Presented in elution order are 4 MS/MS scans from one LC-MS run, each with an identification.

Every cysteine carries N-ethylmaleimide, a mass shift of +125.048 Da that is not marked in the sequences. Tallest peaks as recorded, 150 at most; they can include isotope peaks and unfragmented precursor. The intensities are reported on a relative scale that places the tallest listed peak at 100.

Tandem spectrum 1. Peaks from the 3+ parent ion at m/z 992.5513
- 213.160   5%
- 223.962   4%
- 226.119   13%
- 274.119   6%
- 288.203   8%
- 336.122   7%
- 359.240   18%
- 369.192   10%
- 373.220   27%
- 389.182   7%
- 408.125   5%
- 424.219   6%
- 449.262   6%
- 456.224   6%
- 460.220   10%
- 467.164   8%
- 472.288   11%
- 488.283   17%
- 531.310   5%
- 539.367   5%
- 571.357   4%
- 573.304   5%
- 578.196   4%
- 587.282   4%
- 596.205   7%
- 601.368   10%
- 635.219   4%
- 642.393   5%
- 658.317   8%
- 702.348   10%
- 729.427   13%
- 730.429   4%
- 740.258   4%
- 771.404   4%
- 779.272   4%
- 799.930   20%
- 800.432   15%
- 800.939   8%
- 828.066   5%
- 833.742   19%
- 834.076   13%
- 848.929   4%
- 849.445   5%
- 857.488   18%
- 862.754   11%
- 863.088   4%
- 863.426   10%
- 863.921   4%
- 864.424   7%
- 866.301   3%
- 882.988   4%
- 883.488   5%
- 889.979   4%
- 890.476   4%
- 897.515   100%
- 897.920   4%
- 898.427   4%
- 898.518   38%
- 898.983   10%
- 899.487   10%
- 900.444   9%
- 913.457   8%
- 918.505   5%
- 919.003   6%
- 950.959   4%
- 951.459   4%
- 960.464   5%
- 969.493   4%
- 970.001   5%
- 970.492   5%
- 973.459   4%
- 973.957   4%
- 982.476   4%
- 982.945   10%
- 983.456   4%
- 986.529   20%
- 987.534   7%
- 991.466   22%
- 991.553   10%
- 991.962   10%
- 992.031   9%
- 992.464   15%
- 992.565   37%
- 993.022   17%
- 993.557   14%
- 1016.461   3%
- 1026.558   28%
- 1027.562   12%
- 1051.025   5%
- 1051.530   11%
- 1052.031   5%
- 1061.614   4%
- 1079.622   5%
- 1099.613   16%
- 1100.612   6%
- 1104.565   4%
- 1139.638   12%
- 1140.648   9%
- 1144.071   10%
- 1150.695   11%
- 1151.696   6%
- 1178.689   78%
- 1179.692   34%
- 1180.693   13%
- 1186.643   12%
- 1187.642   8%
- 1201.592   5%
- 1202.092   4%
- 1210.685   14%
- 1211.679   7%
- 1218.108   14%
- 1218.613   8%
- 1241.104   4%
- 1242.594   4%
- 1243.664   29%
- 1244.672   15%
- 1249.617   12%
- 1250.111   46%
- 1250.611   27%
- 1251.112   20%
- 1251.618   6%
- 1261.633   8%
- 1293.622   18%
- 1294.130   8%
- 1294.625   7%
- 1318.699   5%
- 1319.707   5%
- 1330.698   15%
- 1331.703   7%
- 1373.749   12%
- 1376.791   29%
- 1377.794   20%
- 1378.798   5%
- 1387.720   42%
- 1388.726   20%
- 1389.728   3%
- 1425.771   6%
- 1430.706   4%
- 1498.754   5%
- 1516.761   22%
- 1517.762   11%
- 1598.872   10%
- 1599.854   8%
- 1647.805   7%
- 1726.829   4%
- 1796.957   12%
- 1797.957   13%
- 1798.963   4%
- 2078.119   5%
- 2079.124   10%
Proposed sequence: LVVARPVEQSVPTPQYALEPGTAVVPTR isolated at M+1
Est. probability: 99%
Annotation:
y3	373.220
y4	472.288
y5	571.357
y6	642.393
y9	897.515
y9++	449.262
y10	1026.558
y11	1139.638
y12	1210.685
y13	1373.749
y15++	799.930
y17	1796.957
y17++	898.983
b2	213.160
b5	539.367
b10	1079.622
b11	1178.689
b13	1376.791
b16++	882.988
b17++	918.505
b19	2078.119
y17-H2O++	889.979
b7-H2O++	359.240
b9-NH3++	488.283
b10-H2O	1061.614
b10-H2O++	531.310
b24-NH3++	1243.664
a11	1150.695
int. PQ	226.119
int. PQY	389.182
int. PTPQ	424.219
int. PQYA	460.220
int. PQYAL	573.304
int. PTPQY	587.282
int. PTPQYA	658.317
int. PQYALE	702.348
y15++ isotope	800.432
y15++ 2nd isotope	800.939
b16++ isotope	883.488
y17-H2O++ isotope	890.476
y9 isotope	898.518
y17++ isotope	899.487
b17++ isotope	919.003
y10 isotope	1027.562
y11 isotope	1140.648
a11 isotope	1151.696
b11 isotope	1179.692
b11 2nd isotope	1180.693
y12 isotope	1211.679
b13 isotope	1377.794
b13 2nd isotope	1378.798
y17 isotope	1797.957
y17 2nd isotope	1798.963
b19 isotope	2079.124

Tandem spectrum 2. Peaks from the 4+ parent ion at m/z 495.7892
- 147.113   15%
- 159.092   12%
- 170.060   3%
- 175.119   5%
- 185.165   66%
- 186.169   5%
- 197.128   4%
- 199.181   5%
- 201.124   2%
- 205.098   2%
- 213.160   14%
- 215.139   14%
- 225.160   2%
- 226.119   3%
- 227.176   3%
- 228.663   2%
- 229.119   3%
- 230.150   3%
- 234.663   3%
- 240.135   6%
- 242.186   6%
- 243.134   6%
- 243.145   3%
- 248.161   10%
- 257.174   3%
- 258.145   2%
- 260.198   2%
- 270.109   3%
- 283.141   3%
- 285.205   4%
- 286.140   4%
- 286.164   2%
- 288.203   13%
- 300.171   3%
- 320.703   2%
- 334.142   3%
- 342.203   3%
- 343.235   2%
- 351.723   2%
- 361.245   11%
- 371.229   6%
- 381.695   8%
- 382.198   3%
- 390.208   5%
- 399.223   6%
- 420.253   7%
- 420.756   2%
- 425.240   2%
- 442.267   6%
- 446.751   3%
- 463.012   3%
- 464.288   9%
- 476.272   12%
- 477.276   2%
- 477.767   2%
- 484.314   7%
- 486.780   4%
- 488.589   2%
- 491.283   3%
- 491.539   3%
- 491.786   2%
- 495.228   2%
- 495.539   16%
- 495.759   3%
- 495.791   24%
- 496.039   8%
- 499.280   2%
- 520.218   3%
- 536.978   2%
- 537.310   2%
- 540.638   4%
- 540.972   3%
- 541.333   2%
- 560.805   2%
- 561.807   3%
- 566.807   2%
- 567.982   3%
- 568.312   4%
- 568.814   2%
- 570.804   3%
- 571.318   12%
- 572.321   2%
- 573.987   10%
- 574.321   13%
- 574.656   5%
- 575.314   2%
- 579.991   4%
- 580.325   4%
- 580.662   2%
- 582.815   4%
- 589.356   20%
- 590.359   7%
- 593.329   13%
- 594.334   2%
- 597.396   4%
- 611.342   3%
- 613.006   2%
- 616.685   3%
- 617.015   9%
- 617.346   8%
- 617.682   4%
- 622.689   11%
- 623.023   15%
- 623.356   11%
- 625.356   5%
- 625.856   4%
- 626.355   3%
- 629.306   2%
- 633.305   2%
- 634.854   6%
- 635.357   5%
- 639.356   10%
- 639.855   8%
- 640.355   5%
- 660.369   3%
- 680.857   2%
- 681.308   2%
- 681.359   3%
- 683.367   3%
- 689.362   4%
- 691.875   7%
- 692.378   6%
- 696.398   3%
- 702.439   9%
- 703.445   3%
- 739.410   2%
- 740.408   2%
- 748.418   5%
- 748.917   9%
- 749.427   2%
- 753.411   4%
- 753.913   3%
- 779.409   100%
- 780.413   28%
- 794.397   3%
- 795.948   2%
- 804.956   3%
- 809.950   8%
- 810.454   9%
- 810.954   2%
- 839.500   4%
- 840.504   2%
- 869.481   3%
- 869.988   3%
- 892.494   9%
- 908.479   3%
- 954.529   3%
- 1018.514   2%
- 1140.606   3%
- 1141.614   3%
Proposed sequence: LKEILNKWDHLLDLTK isolated at M+1
Est. probability: 99%
Annotation:
y1	147.113
y2	248.161
y3	361.245
y4	476.272
y5	589.356
y6	702.439
y6++	351.723
y7	839.500
y7++	420.253
y8	954.529
y8++	477.767
y9	1140.606
y9++	570.804
y10++	634.854
y11++	691.875
y12++	748.418
y12+++	499.280
y13++	804.956
y13+++	536.978
y14++	869.481
y14+++	579.991
y15+++	622.689
b2	242.186
b3	371.229
b4	484.314
b5	597.396
b10++	639.356
b13++	809.950
y2-H2O	230.150
y9-H2O++	561.807
y11-NH3++	683.367
y12-H2O++	739.410
y13-H2O++	795.948
b2-NH3	225.160
a3	343.235
parent-NH3++++	491.283
parent++++	495.539
int. LLD	342.203
imm W	159.092
y7++ isotope	420.756
y4 isotope	477.276
parent++++ isotope	495.791
parent++++ 2nd isotope	496.039
y13+++ isotope	537.310
y14+++ isotope	580.325
y14+++ 2nd isotope	580.662
y5 isotope	590.359
y15+++ isotope	623.023
y15+++ 2nd isotope	623.356
y10++ isotope	635.357
b10++ isotope	639.855
b10++ 2nd isotope	640.355
y11++ isotope	692.378
y6 isotope	703.445
y12++ isotope	748.917
b13++ isotope	810.454
b13++ 2nd isotope	810.954
y7 isotope	840.504
y14++ isotope	869.988
y9 isotope	1141.614

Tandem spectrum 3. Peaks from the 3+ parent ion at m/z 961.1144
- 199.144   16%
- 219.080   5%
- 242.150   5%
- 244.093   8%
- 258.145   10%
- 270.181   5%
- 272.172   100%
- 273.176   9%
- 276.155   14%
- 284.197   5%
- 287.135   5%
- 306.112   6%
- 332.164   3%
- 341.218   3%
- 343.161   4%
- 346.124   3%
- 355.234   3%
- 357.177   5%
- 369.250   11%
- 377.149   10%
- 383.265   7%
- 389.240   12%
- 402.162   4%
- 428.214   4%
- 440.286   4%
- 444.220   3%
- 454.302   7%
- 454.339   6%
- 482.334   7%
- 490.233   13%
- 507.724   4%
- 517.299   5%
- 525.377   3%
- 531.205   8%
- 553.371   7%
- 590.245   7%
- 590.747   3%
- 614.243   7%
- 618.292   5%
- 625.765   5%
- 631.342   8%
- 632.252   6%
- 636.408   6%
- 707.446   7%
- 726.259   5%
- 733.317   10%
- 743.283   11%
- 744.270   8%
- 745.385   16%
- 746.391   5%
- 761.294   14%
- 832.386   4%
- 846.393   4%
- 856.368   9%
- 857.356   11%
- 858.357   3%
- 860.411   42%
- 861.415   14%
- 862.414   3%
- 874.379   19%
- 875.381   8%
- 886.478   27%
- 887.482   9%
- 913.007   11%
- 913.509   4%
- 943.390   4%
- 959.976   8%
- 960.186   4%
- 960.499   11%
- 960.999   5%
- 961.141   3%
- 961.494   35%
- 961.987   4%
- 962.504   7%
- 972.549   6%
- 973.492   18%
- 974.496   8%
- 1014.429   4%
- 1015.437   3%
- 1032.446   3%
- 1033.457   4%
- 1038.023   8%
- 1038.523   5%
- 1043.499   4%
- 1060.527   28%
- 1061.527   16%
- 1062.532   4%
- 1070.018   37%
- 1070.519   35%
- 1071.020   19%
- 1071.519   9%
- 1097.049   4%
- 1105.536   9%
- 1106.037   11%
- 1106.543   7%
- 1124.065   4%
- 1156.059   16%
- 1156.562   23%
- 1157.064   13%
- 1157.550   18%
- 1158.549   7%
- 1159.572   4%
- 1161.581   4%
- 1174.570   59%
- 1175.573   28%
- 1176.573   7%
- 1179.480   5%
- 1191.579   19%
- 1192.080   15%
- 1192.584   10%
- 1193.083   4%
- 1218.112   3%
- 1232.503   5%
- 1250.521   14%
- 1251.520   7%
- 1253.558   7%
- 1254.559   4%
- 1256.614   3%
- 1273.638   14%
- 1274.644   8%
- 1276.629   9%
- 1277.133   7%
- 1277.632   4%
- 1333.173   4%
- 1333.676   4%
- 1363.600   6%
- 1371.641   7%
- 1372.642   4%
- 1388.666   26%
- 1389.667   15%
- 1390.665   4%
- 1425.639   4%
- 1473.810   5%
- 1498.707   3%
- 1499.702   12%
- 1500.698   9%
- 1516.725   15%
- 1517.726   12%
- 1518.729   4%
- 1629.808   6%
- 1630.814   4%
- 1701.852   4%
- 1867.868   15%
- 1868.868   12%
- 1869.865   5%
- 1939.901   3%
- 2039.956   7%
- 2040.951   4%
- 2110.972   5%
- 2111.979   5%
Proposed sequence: NATDETEISAM(ox)ALQDVNSLDNNQIEK isolated at M+2
Est. probability: 99%
Annotation:
y2	276.155
y3	389.240
y4	517.299
y5	631.342
y6	745.385
y7	860.411
y8	973.492
y9	1060.527
y10	1174.570
y11	1273.638
y12	1388.666
y13	1516.725
y14	1629.808
b3	287.135
b4	402.162
b5	531.205
b6	632.252
b7	761.294
b8	874.379
b10	1032.446
b11	1179.480
b12	1250.521
b13	1363.600
y2-H2O	258.145
y9-NH3	1043.499
y10-NH3	1157.550
y11-NH3	1256.614
y12-NH3	1371.641
y13-H2O	1498.707
y13-NH3	1499.702
b6-H2O	614.243
b7-H2O	743.283
b7-NH3	744.270
b8-H2O	856.368
b8-NH3	857.356
b10-H2O	1014.429
b12-H2O	1232.503
int. AM(ox)	219.080
int. LQ	242.150
int. QD	244.093
int. SAM(ox)	306.112
int. M(ox)AL	332.164
int. QDV	343.161
int. TDE	346.124
int. LQD	357.177
int. SAM(ox)A	377.149
int. ALQD	428.214
y6 isotope	746.391
b8-NH3 isotope	858.357
y7 isotope	861.415
y7 2nd isotope	862.414
b8 isotope	875.381
y8 isotope	974.496
b10-H2O isotope	1015.437
b10 isotope	1033.457
y9 isotope	1061.527
y9 2nd isotope	1062.532
y10-NH3 isotope	1158.549
y10 isotope	1175.573
y10 2nd isotope	1176.573
b12 isotope	1251.520
y11 isotope	1274.644
y12-NH3 isotope	1372.642
y12 isotope	1389.667
y12 2nd isotope	1390.665
y13-NH3 isotope	1500.698
y13 isotope	1517.726
y13 2nd isotope	1518.729
y14 isotope	1630.814

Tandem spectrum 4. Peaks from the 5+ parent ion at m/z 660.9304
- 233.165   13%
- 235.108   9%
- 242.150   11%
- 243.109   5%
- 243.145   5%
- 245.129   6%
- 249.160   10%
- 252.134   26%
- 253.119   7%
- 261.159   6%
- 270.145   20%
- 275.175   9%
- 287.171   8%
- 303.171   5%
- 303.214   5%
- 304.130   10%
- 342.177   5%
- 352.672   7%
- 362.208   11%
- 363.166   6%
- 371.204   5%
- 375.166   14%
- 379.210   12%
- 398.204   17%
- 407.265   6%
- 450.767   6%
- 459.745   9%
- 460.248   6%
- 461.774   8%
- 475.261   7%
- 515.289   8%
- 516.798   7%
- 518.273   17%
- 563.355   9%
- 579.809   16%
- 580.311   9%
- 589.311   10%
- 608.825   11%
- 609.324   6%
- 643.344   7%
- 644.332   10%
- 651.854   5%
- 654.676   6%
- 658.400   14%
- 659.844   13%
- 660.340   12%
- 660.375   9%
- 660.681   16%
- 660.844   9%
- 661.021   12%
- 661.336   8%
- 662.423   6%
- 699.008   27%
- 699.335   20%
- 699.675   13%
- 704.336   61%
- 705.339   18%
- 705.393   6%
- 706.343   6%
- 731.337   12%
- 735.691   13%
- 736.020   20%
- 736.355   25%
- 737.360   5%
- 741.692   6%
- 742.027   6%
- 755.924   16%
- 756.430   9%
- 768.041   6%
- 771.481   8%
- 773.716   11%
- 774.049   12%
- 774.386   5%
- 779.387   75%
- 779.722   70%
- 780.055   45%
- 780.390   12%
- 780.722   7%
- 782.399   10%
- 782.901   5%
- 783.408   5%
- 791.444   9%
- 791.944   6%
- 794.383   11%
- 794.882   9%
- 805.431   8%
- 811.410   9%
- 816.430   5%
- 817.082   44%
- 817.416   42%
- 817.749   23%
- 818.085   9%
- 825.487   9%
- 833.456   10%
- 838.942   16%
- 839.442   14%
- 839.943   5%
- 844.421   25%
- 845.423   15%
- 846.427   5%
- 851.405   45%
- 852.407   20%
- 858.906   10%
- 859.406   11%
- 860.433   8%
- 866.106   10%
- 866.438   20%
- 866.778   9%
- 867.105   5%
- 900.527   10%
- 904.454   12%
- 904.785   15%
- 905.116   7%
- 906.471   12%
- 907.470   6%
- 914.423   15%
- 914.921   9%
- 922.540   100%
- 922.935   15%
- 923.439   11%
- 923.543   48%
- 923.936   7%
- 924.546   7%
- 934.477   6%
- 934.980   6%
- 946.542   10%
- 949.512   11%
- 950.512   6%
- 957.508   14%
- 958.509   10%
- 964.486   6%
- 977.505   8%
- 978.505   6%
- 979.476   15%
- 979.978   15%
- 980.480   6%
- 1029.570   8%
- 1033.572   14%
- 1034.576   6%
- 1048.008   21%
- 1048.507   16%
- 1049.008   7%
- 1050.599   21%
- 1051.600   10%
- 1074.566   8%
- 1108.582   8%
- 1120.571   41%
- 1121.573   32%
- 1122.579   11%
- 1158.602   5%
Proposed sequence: NKGAFADFIIQHLQEGNEEEEELNQIKR isolated at M+1
Est. probability: 90%
Not ruled out: NKGAFADFIIQ(deam)HLQEGNEEEEELNQIKR (5%)
The extra dalton could be deamidation or an isotope peak.
Annotation for the first candidate:
y2	303.214
y5	658.400
y6	771.481
y7	900.527
y7++	450.767
y8	1029.570
y8++	515.289
y9	1158.602
y9++	579.809
y10++	644.332
y13++	794.383
y14++	858.906
y15++	922.935
y16++	979.476
y17++	1048.008
y17+++	699.008
y18+++	741.692
y19+++	779.387
y20+++	817.082
y21+++	866.106
y22+++	904.454
b2	243.145
b4	371.204
b5	518.273
b6	589.311
b7	704.336
b7++	352.672
b8	851.405
b9	964.486
y15-NH3++	914.423
int. FI-CO	233.165
int. IQ	242.150
int. NQ	243.109
int. FI	261.159
int. IQH	379.210
y9++ isotope	580.311
b7 isotope	705.339
b7 2nd isotope	706.343
y18+++ isotope	742.027
y19+++ isotope	779.722
y19+++ 2nd isotope	780.055
y19+++ 3rd isotope	780.390
y13++ isotope	794.882
y20+++ isotope	817.416
y20+++ 2nd isotope	817.749
y20+++ 3rd isotope	818.085
b8 isotope	852.407
y14++ isotope	859.406
y21+++ isotope	866.438
y21+++ 2nd isotope	866.778
y21+++ 3rd isotope	867.105
y22+++ isotope	904.785
y22+++ 2nd isotope	905.116
y15-NH3++ isotope	914.921
y15++ isotope	923.439
y15++ 2nd isotope	923.936
y16++ isotope	979.978
y16++ 2nd isotope	980.480
y17++ isotope	1048.507
y17++ 2nd isotope	1049.008

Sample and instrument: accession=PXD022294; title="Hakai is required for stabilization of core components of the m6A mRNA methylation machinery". Taxon: Drosophila melanogaster. Conditions of this sample: strain: S2R+; material: cells; genotype: control knockdown (lacZ dsRNA). Digested with trypsin. Precursors were fragmented using HCD; instrument: Q Exactive Plus.